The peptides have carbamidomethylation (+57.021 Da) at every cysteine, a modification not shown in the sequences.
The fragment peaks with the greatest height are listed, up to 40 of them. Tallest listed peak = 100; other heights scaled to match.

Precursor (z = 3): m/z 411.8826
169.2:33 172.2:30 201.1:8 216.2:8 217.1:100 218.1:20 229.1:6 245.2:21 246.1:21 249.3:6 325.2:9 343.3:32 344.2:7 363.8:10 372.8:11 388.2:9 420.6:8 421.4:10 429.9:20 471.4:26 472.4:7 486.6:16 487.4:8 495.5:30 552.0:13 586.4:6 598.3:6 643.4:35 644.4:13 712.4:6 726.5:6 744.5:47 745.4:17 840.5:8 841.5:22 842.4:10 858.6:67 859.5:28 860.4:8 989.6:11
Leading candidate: FNIGGGQADRAK
Est. probability: 99%
Formula: C52H84N18O17 | Theoretical neutral mass: 1232.6262 Da | Intensity explained: 14% | Bonds covered: 2 of 11 | Measured neutral mass: 1232.626 Da | Residues whose order the peaks leave open: F1-N2, I3-G5, G6-K12
Peak assignments: 471.4 y4-H2O or b5-H2O, 841.5 y9-H2O, 486.6 y10++, 421.4 y9-H2O++, 842.4 y9-H2O isotope, 325.2 y10+++, 201.1 y2-NH3, 249.3 y7+++

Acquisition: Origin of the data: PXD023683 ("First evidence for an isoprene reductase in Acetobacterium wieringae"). The sample: organism: enrichment culture (Acetobacterium wieringae and Comamonas sp.); material: cells; medium: H2/bicarbonate minimal medium; treatment: isoprene; time: 10 days. Enzyme: trypsin. These are HCD spectra acquired on Orbitrap Fusion Lumos. Fragment tolerance: 0.5 m/z.